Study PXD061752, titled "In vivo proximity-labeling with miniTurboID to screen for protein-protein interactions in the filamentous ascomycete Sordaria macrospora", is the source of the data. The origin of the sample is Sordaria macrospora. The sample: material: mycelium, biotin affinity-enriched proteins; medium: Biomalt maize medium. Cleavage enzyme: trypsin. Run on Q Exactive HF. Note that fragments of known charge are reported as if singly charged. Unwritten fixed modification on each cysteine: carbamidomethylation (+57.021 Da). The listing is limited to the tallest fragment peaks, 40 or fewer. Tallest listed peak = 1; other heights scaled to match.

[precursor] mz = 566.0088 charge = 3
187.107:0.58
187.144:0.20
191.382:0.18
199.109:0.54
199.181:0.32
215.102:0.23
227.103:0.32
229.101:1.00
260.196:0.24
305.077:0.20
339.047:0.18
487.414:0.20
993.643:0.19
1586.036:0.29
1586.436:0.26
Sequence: LPADTTVLRERLALK
Confidence in the match: 60%
Close rivals: n/a
Observed mass: 1695.005 Da
Peaks accounted for: 260.196 = y2